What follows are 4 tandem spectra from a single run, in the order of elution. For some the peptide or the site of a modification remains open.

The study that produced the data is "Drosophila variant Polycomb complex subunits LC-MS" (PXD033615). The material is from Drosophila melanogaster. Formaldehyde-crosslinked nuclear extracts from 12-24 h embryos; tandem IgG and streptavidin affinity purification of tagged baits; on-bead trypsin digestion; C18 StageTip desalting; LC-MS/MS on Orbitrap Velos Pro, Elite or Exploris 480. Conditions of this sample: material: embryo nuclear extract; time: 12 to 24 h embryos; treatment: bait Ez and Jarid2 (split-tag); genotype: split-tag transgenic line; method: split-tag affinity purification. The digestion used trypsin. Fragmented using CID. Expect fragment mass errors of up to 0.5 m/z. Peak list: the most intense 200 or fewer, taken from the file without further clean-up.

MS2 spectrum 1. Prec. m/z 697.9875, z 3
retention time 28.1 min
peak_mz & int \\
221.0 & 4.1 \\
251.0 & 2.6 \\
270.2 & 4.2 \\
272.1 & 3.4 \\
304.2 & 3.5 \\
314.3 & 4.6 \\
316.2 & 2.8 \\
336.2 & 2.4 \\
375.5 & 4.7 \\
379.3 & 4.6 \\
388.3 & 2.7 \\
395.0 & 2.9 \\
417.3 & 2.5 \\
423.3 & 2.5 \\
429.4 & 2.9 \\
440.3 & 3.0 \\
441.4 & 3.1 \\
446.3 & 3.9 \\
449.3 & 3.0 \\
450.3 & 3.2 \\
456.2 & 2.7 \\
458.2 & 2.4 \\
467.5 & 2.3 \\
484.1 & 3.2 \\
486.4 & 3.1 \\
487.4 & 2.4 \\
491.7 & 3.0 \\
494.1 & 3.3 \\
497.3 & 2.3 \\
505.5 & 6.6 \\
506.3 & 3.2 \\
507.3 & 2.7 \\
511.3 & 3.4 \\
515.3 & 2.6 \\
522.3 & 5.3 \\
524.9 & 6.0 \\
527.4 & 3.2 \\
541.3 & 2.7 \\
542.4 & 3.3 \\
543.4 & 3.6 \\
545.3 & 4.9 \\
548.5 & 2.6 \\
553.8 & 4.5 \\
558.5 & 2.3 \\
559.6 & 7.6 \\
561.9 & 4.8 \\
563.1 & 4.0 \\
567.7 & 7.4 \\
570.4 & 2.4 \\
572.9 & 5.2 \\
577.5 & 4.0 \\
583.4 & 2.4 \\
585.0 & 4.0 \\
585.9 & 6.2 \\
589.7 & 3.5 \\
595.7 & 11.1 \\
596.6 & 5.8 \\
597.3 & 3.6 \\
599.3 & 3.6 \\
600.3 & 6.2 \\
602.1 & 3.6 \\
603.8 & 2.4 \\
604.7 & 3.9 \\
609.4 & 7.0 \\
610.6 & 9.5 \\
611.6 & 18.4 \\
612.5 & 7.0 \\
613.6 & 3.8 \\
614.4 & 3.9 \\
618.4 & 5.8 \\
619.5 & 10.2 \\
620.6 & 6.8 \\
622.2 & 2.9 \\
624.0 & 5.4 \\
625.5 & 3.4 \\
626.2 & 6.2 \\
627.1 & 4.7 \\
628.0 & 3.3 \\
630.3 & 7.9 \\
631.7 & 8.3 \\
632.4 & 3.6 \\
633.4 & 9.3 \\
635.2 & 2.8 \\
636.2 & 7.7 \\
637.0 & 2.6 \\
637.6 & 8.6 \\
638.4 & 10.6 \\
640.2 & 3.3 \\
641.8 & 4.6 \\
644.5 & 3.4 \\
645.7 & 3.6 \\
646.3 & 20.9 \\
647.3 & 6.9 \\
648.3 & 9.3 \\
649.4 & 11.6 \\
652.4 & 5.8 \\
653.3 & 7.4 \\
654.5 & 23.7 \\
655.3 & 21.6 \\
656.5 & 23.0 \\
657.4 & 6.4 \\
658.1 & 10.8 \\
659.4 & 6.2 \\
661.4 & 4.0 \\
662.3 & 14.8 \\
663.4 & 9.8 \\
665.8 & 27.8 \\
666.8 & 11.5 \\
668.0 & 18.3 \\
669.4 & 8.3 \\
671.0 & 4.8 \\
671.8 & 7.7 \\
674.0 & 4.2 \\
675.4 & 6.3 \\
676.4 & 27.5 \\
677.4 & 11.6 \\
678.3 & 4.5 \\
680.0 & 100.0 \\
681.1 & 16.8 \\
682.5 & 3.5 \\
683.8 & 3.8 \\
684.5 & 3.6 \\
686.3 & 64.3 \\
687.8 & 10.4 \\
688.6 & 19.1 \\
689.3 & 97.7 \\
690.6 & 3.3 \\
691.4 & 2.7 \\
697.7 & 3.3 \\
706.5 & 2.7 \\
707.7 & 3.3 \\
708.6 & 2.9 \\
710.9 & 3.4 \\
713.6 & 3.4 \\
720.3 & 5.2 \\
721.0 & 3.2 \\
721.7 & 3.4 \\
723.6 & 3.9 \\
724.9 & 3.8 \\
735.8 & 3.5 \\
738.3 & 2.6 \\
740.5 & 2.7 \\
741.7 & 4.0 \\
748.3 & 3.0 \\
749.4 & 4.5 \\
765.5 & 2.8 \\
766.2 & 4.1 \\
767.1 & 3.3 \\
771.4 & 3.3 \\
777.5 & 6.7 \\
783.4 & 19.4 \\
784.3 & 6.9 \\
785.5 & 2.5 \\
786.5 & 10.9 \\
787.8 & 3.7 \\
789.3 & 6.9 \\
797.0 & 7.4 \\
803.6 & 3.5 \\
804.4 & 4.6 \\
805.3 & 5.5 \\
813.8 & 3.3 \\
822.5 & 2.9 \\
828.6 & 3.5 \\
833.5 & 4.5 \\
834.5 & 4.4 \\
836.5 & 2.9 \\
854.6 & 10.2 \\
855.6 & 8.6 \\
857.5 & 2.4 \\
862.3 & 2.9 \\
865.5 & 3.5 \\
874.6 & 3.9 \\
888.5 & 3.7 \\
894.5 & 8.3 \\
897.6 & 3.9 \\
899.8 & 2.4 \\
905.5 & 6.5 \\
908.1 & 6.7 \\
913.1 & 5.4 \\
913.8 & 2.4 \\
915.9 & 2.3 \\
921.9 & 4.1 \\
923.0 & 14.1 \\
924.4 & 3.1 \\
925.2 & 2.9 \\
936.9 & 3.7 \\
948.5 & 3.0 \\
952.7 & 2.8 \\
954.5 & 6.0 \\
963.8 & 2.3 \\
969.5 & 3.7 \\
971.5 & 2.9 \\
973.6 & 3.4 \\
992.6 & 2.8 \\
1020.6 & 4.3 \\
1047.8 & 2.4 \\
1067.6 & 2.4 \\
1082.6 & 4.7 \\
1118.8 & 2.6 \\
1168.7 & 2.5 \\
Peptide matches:
- SNNHSLPATSNNASSSSSNSK isolated at M+1: 0.70
- SN[Deamidated]NHSLPATSNNASSSSSNSK: 0.05
- SNNHSLPATSN[Deamidated]NASSSSSNSK: 0.05
- SNN[Deamidated]HSLPATSNNASSSSSNSK: 0.05
The extra dalton could be deamidation or an isotope peak.
Marked peaks under the best match:
689.3  b14-H2O++
783.4  y8
662.3  y14-H2O++
854.6  y9
619.5  b12++
610.6  b12-H2O++
894.5  a9
653.3  b6
784.3  y8 iso1
316.2  b3

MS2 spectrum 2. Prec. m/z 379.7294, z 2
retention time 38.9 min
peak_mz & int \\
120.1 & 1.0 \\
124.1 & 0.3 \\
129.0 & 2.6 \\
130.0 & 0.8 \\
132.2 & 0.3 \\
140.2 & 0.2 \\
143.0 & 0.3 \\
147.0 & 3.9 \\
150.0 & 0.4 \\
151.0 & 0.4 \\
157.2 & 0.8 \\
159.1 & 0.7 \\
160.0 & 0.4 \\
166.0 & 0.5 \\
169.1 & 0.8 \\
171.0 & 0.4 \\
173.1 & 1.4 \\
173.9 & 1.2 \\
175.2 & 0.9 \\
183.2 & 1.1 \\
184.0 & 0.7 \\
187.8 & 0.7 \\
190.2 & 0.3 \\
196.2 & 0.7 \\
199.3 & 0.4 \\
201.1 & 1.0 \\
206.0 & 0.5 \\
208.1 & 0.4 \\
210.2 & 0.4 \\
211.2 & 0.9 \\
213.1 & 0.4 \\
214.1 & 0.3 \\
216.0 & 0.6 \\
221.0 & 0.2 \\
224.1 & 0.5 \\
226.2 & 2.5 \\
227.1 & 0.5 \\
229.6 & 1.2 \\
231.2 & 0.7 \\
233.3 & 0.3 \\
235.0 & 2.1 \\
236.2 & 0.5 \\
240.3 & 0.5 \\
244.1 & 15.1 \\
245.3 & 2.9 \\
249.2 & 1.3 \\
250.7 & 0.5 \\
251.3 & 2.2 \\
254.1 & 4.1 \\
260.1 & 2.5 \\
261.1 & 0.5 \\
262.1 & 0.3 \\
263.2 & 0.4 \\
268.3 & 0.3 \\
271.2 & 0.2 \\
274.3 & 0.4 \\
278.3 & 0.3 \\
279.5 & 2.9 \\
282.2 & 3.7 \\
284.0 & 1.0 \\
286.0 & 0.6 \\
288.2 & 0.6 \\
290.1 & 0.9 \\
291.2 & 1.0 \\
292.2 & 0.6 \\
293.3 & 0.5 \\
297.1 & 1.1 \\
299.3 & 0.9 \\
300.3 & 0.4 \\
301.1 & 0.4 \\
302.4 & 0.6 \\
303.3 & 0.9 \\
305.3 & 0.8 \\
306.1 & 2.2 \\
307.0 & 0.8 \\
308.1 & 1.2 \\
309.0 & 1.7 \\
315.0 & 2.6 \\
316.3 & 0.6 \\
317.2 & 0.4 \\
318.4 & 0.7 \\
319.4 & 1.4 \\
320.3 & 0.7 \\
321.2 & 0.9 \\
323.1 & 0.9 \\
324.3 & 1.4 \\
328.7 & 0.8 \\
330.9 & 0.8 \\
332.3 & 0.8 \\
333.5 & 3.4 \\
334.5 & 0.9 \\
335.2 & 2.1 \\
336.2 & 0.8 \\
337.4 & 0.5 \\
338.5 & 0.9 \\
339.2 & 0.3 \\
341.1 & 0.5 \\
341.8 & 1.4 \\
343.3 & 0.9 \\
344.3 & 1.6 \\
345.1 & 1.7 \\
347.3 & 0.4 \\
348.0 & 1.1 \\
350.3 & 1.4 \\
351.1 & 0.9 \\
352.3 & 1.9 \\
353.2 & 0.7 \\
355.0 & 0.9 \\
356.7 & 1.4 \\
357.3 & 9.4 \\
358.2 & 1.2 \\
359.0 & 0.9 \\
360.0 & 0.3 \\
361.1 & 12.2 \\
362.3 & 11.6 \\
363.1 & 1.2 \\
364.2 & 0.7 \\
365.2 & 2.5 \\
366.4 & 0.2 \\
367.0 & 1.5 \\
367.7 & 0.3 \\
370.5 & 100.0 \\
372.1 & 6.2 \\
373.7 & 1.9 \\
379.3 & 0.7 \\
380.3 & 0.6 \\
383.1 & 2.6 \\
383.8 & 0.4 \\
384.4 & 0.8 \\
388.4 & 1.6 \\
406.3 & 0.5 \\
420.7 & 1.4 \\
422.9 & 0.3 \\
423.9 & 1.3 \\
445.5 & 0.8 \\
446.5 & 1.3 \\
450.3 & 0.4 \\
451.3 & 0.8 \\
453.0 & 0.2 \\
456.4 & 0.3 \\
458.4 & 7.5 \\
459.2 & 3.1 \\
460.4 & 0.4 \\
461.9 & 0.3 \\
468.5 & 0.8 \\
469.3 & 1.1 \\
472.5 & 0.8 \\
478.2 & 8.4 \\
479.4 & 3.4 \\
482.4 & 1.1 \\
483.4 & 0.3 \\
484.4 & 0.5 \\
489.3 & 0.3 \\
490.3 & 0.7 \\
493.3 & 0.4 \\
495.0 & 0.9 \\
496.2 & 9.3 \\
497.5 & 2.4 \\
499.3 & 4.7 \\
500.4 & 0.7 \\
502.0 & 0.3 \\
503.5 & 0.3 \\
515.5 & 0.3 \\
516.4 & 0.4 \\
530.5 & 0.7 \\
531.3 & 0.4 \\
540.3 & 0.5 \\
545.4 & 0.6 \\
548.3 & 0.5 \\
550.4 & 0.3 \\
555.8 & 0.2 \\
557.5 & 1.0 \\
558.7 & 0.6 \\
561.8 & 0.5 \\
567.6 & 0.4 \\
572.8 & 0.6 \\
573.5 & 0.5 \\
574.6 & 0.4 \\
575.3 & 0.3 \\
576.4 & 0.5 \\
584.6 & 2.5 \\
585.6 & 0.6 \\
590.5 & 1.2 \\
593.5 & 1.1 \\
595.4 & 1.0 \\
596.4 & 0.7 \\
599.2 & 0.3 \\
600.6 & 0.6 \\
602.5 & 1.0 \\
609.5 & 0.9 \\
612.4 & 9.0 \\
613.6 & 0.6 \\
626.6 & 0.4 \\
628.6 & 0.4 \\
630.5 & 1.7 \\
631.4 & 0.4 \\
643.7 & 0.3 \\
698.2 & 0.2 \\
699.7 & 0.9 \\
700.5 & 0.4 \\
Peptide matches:
- RGVGEIK: 0.50
- SRASPLK: 0.15
The evidence is split between these peptides.
Marked peaks under the best match:
612.4  b6
499.3  b5
147.0  y1
260.1  y2
500.4  b5 iso1

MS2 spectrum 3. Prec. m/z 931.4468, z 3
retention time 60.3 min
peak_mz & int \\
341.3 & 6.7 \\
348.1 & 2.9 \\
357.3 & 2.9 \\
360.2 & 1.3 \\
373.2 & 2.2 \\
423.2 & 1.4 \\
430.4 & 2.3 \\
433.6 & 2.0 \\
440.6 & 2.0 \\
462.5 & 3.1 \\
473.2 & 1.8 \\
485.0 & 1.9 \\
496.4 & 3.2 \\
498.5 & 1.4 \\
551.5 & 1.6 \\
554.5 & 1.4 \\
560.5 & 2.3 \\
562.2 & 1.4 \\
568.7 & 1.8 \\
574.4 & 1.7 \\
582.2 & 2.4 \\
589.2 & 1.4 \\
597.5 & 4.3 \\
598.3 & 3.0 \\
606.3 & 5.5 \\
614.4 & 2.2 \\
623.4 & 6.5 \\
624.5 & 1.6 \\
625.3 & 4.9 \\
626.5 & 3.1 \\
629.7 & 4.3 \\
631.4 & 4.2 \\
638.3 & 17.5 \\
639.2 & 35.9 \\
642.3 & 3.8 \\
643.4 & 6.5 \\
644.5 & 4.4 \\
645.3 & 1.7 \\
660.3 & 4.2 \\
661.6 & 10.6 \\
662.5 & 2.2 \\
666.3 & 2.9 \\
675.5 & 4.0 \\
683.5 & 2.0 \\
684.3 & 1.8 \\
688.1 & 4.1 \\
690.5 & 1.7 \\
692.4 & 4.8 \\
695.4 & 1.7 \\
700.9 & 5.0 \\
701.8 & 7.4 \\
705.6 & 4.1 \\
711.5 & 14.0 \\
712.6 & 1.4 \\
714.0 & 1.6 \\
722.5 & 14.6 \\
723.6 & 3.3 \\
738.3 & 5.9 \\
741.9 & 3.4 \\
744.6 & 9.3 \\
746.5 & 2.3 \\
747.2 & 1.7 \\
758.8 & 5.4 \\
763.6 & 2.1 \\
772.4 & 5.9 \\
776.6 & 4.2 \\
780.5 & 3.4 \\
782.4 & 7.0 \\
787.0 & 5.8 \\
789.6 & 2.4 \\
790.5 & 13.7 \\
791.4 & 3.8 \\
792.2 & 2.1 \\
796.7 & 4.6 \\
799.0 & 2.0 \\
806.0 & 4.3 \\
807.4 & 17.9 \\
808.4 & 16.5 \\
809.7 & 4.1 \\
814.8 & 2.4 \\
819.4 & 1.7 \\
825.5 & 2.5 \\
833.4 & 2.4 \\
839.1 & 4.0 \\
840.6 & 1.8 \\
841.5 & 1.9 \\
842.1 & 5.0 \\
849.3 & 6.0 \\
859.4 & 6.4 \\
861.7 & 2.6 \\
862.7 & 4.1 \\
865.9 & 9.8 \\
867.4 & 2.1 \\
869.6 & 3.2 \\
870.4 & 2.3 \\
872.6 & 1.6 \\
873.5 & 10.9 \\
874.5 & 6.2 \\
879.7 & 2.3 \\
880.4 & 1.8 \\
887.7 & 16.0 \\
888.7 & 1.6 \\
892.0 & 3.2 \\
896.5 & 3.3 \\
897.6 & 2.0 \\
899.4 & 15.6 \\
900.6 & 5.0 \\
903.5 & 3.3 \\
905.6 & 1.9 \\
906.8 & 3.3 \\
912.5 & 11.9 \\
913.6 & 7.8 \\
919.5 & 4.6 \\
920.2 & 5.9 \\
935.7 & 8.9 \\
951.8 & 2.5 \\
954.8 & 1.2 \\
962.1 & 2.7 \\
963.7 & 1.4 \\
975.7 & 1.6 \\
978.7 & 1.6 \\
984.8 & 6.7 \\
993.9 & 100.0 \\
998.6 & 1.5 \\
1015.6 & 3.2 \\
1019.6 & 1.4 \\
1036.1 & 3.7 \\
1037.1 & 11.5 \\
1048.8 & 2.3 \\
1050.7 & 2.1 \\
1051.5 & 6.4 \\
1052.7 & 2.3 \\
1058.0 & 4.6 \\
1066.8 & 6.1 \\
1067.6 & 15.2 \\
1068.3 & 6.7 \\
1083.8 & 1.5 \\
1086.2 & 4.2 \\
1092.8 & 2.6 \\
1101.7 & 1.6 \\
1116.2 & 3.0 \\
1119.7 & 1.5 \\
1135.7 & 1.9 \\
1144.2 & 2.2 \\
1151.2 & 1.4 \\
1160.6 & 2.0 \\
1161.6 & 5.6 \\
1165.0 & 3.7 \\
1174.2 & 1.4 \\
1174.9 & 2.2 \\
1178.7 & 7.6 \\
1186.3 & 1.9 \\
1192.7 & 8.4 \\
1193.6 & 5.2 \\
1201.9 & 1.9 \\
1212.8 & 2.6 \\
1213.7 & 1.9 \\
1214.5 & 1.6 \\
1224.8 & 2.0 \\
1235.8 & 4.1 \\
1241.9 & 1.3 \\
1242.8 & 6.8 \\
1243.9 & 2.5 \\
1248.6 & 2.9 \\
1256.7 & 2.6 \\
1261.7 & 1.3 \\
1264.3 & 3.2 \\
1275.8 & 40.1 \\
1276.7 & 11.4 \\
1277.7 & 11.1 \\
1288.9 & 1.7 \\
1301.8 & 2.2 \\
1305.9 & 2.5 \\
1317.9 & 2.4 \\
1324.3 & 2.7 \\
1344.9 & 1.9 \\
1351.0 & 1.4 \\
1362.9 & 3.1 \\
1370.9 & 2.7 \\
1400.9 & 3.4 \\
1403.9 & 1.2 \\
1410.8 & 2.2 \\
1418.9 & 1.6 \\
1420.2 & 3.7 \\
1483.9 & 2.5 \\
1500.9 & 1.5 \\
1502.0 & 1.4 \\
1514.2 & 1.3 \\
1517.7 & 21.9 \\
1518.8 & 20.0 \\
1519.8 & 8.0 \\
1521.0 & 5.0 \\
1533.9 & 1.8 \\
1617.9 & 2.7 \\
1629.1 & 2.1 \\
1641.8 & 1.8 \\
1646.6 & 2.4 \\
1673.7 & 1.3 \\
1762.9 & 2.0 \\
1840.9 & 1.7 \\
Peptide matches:
- LANVDFFPN[Deamidated]GPSTGVPGADNVVEATM[Oxidation]R: 0.80
Marked peaks:
993.9  y20++
1275.8  y12
1517.7  b15
1518.8  b15 iso1
807.4  b7
638.3  y12++
887.7  y18++ or b8-NH3
722.5  y6
790.5  b7-NH3
1276.7  y12 iso1
935.7  y8
1178.7  y11
623.4  y5
660.3  b6
791.4  b7-NH3 iso1
723.6  y6 iso1
1050.7  y9
624.5  y5 iso1

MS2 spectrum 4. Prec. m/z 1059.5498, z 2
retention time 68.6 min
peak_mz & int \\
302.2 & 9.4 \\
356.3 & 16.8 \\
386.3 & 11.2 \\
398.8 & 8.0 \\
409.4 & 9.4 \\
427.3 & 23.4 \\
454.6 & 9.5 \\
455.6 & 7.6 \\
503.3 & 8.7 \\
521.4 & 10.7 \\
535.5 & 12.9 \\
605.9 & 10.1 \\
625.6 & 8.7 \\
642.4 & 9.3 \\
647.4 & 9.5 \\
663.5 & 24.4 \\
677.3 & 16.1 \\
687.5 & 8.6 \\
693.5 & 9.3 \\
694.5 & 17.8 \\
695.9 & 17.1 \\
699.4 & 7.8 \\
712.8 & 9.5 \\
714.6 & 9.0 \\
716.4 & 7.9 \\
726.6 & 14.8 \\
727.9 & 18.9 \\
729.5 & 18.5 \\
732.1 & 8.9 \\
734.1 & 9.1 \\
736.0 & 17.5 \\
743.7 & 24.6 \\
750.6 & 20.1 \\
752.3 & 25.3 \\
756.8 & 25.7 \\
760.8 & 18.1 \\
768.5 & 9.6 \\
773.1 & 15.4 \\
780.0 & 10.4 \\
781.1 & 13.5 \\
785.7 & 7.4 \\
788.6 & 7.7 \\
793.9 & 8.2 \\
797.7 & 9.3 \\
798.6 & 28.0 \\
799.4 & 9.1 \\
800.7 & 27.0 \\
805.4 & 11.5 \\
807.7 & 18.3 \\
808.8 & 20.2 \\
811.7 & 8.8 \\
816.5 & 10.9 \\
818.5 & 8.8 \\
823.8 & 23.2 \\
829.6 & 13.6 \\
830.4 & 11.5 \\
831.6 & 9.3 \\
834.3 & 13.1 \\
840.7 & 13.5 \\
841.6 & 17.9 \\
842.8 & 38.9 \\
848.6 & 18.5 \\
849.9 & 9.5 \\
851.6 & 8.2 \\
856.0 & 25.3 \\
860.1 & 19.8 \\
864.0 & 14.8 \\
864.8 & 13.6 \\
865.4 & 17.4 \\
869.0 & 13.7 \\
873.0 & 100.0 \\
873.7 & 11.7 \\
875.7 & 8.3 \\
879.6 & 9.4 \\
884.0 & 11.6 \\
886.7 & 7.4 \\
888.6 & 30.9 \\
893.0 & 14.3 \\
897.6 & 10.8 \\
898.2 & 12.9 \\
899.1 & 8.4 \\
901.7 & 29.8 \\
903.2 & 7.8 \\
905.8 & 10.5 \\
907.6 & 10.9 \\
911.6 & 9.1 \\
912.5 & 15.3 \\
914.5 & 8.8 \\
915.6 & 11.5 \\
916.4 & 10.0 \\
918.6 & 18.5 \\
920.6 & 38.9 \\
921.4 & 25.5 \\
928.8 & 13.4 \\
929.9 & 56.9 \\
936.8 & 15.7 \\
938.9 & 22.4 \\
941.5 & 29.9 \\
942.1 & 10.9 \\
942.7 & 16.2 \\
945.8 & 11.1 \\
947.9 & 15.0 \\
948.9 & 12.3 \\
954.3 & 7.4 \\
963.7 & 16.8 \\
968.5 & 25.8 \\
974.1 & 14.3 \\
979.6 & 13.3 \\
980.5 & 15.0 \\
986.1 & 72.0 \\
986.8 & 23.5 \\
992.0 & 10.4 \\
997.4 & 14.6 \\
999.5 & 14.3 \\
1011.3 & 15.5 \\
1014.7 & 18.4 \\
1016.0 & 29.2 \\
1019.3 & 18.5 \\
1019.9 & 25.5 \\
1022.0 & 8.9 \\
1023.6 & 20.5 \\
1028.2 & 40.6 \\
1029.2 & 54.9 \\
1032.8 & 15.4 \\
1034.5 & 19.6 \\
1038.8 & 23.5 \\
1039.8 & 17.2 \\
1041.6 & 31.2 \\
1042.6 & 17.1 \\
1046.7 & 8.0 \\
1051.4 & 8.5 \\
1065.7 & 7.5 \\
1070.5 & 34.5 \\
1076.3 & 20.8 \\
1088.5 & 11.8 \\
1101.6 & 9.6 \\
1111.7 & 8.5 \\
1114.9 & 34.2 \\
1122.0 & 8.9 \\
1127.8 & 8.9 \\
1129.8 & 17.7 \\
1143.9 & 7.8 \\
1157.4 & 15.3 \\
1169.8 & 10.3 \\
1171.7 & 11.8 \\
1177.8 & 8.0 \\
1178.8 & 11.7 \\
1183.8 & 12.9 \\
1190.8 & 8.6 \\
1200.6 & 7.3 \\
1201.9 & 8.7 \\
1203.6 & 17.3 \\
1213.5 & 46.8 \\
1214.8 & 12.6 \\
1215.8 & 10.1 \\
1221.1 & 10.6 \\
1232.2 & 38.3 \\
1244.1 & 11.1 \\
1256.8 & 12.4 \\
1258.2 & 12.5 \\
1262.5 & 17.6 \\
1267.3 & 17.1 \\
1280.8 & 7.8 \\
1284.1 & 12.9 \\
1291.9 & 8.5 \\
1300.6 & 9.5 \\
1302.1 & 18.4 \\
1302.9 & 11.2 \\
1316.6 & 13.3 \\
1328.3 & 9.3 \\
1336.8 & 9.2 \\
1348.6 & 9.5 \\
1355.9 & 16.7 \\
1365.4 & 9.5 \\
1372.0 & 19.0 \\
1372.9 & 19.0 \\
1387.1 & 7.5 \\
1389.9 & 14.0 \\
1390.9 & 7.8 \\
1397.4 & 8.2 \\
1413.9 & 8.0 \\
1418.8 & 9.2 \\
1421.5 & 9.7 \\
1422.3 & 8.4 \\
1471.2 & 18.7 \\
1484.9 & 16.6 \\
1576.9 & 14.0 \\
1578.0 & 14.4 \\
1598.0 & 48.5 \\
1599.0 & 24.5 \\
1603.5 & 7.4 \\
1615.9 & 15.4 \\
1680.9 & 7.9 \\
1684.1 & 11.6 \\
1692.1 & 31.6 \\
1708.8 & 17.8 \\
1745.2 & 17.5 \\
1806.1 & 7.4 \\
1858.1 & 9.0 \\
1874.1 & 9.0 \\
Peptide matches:
- LEIAN[Deamidated]GTKLEGEDLIM[Oxidation]IIE: 0.95
Marked peaks:
873.0  b16++ or y16-H2O++
986.1  b18++
929.9  b17++ or y17-H2O++
1598.0  b15
1070.5  b10
1692.1  y15
941.5  b9
1599.0  b15 iso1
427.3  b4
356.3  b3
1484.9  b14
1578.0  y14 iso1
1576.9  y14
1256.8  b12
521.4  y4
1418.8  y12
1858.1  b17
1127.8  b11
1177.8  y10